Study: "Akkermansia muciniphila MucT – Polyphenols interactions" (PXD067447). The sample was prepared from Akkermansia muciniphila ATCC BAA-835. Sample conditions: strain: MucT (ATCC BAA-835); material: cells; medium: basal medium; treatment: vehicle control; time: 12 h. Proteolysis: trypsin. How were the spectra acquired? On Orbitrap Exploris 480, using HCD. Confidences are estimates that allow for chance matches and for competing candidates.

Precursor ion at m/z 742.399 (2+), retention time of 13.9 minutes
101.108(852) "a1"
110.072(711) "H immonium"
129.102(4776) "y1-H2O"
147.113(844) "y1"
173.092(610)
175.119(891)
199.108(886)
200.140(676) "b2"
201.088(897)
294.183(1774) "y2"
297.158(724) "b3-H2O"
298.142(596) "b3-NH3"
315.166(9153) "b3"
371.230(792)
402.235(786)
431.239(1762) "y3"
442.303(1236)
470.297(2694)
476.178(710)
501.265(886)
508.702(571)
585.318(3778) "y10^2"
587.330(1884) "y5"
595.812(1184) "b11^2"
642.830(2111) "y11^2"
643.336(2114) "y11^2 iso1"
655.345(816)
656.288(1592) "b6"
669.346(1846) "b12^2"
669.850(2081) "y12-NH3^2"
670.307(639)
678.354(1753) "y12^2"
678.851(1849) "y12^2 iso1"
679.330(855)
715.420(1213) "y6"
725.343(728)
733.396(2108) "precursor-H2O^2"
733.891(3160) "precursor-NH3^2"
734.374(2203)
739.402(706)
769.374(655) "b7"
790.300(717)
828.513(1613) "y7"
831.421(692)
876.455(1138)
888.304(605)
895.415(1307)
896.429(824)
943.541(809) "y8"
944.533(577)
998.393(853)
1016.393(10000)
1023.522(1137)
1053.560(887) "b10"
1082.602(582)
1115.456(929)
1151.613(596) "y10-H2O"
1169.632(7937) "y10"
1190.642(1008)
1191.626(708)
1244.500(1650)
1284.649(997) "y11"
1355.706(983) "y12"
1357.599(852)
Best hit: KADPEDIKGVHFK
P(correct): 99%
Mods: none; Theoretical neutral mass: 1482.7831 Da; Backbone bonds with an ion: 10 of 12; From protein: Glycosyl hydrolase family 98 putative carbohydrate-binding module domain-containing protein (Amuc_0026, B2UL84); Location: 186-198; Order taken from the database: P4-E5, G9-V10